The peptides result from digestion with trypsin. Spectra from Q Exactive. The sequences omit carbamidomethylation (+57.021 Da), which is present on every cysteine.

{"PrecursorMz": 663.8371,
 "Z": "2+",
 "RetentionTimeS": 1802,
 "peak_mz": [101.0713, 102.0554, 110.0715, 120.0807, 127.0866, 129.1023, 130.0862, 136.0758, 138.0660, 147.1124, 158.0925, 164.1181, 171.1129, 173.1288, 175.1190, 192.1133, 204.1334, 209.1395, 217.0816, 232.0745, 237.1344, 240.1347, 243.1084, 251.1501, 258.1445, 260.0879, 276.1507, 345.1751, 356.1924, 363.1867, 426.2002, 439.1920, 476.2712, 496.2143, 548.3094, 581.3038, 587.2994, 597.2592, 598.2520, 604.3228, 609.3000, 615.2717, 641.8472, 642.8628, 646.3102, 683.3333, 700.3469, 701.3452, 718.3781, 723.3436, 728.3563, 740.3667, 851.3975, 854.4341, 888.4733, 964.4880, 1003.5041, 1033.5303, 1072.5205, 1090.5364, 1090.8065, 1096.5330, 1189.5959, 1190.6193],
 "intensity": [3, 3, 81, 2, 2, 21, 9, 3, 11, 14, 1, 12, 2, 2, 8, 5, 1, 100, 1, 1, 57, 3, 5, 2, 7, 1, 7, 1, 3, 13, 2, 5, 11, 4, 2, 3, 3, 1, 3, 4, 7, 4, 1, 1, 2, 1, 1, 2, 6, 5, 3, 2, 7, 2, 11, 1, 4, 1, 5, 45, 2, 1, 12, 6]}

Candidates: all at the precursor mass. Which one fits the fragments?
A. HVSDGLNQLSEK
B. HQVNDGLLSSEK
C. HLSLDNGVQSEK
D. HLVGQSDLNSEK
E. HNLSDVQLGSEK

A

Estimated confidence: 99%
Fragment ions: a2 (209.14), immonium H (110.07), b2 (237.13), y10 (1090.54), y1-H2O (129.10), y1 (147.11), y3 (363.19), y11 (1189.60), y4 (476.27), y8 (888.47), y1-NH3 (130.09), y2-H2O (258.14), y2 (276.15), b8 (851.40), b6 (609.30), y6 (718.38), internal NQ (243.11), y10-H2O (1072.52), b4 (439.19), b7 (723.34), b5 (496.21), y9 (1003.50), y5 (604.32), immonium Q (101.07), internal LNQ (356.19), y5-NH3 (587.30), immonium E (102.06), a6 (581.30), internal GL (171.11), y6-NH3 (701.35), b8++ (426.20), b9 (964.49), y3-H2O (345.18), internal SDG (260.09), internal SE (217.08)